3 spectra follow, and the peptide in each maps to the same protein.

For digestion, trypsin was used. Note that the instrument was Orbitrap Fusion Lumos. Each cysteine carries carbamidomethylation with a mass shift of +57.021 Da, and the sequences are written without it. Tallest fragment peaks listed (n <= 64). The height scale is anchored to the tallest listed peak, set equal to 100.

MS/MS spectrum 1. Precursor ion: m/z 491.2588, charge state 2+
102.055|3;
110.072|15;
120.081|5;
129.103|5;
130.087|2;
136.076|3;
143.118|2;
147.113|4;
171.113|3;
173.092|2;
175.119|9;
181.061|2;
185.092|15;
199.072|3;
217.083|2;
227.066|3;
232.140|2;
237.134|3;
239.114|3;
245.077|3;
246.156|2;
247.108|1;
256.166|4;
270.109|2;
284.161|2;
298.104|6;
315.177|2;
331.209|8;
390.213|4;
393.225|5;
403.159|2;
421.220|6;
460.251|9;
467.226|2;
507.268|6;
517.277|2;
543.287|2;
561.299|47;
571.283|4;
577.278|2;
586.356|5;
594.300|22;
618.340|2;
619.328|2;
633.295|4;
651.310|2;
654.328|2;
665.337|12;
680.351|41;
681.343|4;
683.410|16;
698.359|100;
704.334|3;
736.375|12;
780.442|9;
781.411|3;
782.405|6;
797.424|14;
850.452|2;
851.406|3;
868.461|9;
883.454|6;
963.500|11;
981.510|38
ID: (+42.01)-AAVHTEVGR (prob. 0.99)
Ion assignments: 698.36 -> y6, 561.30 -> y5, 680.35 -> y6-H2O, 981.51 -> precursor, 185.09 -> b2, 110.07 -> immonium H, 797.42 -> y7, 460.25 -> y4, 175.12 -> y1, 868.46 -> y8, 331.21 -> y3, 421.22 -> b4, 393.23 -> a4, 390.21 -> y7-H2O++, 256.17 -> a3, 633.30 -> b6-H2O, 237.13 -> internal-VH, 239.11 -> internal-HT, 171.11 -> internal-AV, 102.06 -> immonium E, 284.16 -> b3, 651.31 -> b6, 143.12 -> internal-AV-CO, 232.14 -> y2, 543.29 -> y5-H2O, 850.45 -> y8-H2O, 467.23 -> internal-VHTE

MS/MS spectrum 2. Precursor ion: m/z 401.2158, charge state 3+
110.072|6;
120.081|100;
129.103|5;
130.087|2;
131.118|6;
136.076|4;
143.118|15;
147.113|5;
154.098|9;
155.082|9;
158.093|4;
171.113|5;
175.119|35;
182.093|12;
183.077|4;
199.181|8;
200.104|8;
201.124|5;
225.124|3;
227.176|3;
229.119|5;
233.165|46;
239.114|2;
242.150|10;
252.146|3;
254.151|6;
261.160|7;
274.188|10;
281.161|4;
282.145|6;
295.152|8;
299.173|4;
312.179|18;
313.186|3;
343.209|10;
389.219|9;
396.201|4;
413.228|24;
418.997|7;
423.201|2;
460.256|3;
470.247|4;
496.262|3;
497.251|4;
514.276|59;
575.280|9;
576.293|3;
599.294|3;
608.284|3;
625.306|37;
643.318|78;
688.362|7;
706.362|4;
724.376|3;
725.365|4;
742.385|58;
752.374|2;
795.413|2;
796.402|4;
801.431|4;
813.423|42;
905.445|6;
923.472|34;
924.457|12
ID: FLQAVETTHR (prob. 0.99)
Ion assignments: 120.08 -> immonium F, 643.32 -> y5, 514.28 -> y4, 742.39 -> y6, 233.17 -> a2, 813.42 -> y7, 625.31 -> y5-H2O, 175.12 -> y1, 923.47 -> y8-H2O, 413.23 -> y3, 312.18 -> y2, 143.12 -> internal-AV-CO, 924.46 -> y8-NH3, 242.15 -> internal-LQ, 389.22 -> b3, 295.15 -> y2-NH3, 200.10 -> internal-QA, 261.16 -> b2, 688.36 -> b6, 110.07 -> immonium H, 229.12 -> internal-VE, 171.11 -> internal-AV, 201.12 -> internal-VE-CO, 497.25 -> y4-NH3, 725.37 -> y6-NH3, 158.09 -> y1-NH3, 299.17 -> internal-QAV, 796.40 -> y7-NH3, 396.20 -> y3-NH3, 460.26 -> b4, 313.19 -> internal-LQA, 724.38 -> y6-H2O, 496.26 -> y4-H2O, 795.41 -> y7-H2O, 239.11 -> internal-TH

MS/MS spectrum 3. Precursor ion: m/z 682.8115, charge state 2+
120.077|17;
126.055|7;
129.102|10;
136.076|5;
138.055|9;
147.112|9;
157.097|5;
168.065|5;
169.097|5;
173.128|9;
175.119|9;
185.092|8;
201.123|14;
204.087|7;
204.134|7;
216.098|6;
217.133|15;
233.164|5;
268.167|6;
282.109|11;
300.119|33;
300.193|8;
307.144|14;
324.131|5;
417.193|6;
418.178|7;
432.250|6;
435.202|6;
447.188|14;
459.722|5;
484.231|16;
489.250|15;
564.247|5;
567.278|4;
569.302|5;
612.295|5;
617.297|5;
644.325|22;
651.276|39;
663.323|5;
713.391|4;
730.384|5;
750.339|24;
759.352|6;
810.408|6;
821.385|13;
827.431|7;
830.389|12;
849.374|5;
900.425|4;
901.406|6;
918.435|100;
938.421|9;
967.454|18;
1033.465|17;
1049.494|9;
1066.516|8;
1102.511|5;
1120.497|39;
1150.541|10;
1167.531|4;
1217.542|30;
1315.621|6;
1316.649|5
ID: FPSDPAVSEQCK (prob. 0.99)
Ion assignments: 918.44 -> y8, 651.28 -> y5, 1120.50 -> y10, 300.12 -> internal-PSD, 1217.54 -> y11, 750.34 -> y6, 1033.47 -> y9, 217.13 -> a2, 447.19 -> b4, 307.14 -> y2, 821.39 -> y7, 282.11 -> internal-PSD-H2O, 129.10 -> y1-H2O, 147.11 -> y1, 185.09 -> internal-PS, 418.18 -> y3-NH3, 417.19 -> y3-H2O, 268.17 -> internal-PAV, 901.41 -> y8-NH3, 435.20 -> y3, 157.10 -> internal-PS-CO, 564.25 -> y4, 169.10 -> internal-PA, 459.72 -> y8++, 567.28 -> internal-PSDPAV, 900.43 -> y8-H2O
Apparently also in the isolation window: TVVVHADPDDLGK (2+, m/z 683.35): 201.12 -> b2, 204.13 -> y2, 300.19 -> b3, 644.33 -> y6, 759.35 -> y7, 830.39 -> y8, 967.45 -> y9, 1049.49 -> b10, 1066.52 -> y10

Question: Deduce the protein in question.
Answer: Protein kinase domain-containing protein (g.11557, A0A1B6ERU0, Cuerna arida).

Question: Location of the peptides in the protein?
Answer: AAVHTEVGR (2-10), FLQAVETTHR (100-109), FPSDPAVSEQCK (260-271).

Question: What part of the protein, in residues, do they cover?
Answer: Out of 319 residues, 31; that is 10%.